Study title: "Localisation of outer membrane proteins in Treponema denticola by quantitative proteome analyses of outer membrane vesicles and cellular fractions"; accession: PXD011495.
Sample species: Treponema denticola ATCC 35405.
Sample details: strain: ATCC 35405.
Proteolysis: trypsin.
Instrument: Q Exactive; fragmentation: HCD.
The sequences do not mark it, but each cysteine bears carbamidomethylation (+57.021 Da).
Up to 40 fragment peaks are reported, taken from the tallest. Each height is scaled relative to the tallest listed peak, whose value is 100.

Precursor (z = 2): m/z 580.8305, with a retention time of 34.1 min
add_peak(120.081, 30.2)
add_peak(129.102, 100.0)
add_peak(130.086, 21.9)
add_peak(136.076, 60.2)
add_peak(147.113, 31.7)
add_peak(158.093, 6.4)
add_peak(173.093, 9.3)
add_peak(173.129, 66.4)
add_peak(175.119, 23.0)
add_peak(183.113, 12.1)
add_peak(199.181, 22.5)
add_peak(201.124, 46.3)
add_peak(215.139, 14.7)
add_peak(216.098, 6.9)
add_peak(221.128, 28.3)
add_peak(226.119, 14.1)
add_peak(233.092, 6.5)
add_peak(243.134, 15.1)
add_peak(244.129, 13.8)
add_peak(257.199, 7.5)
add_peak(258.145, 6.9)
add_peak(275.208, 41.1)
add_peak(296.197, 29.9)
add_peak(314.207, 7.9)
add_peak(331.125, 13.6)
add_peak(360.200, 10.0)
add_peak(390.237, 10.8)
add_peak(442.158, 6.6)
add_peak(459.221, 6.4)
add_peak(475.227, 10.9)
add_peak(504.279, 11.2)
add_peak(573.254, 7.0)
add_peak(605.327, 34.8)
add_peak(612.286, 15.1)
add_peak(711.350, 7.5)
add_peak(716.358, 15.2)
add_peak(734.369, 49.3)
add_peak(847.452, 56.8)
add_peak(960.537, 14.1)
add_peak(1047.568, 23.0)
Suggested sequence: ISIIETNDKK
Conf.: high
Close rivals: none in contention
Elemental formula: C50H89N13O18
Error: +1.4 ppm
Intensity explained: 71%
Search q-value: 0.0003
Protein: Trk system potassium uptake protein TrkA (trkA, Q73RK1)
Position in protein: 273-282
Peak annotations: 129.102 [y1-H2O], 130.086 [y1-NH3], 147.113 [y1], 173.129 [a2], 183.113 [b2-H2O], 201.124 [b2], 215.139 [int(IE-CO)], 216.098 [int(TN)], 243.134 [int(IE)], 244.129 [int(DK)], 257.199 [y2-H2O], 275.208 [y2], 296.197 [b3-H2O], 314.207 [b3], 331.125 [int(TND)], 390.237 [y3], 459.221 [int(TNDK)], 504.279 [y4], 605.327 [y5], 716.358 [y6-H2O], 734.369 [y6], 847.452 [y7], 960.537 [y8], 1047.568 [y9]